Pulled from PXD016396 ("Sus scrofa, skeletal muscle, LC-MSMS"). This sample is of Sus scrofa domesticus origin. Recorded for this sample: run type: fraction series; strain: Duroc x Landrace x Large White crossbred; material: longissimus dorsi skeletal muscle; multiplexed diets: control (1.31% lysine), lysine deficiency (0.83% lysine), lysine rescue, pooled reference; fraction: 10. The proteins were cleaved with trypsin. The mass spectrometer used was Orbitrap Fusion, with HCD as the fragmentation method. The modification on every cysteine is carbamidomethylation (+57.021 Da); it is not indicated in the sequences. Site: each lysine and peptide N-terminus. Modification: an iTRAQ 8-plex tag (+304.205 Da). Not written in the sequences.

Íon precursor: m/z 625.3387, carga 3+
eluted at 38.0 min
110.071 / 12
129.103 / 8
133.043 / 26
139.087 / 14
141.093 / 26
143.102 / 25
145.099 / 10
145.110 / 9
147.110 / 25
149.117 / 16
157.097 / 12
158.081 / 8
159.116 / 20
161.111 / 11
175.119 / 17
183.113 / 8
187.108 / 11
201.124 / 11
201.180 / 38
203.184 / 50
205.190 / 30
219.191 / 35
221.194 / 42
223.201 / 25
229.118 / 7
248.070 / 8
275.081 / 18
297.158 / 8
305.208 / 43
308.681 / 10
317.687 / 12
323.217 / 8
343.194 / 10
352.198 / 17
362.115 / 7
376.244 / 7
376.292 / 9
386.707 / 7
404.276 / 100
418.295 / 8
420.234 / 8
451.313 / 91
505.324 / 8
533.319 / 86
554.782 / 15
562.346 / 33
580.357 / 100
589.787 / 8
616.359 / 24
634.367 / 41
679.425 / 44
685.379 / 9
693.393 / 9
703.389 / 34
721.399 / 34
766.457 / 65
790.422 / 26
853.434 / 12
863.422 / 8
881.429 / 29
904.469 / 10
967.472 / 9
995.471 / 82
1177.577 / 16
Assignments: 451.31 y1, 580.36 y2, 679.43 y3, 766.46 y4, 404.28 b1, 533.32 b2, 634.37 b3, 721.40 b4, 881.43 b5, 995.47 b6, 562.35 y2-H2O, 616.36 b3-H2O, 703.39 b4-H2O, 863.42 b5-H2O, 1177.58 b8-H2O, 505.32 a2, 853.43 a5, 967.47 a6, 183.11 LS-H2O internal, 187.11 SV internal, 201.12 LS internal, 229.12 VE internal, 248.07 SC internal, 275.08 CN internal, 133.04 imm(C(cam))
Proposed peptide: VETSCNLSVEK - confident, 99%
Modifications: only the fixed ones; Formula: C65[13C]14H136N20[15N]2O27S; Theoretical neutral mass: 1873.0076 Da; Matched intensity: 58%; Backbone bonds with an ion: 10 of 10; Residues whose order the peaks leave open: none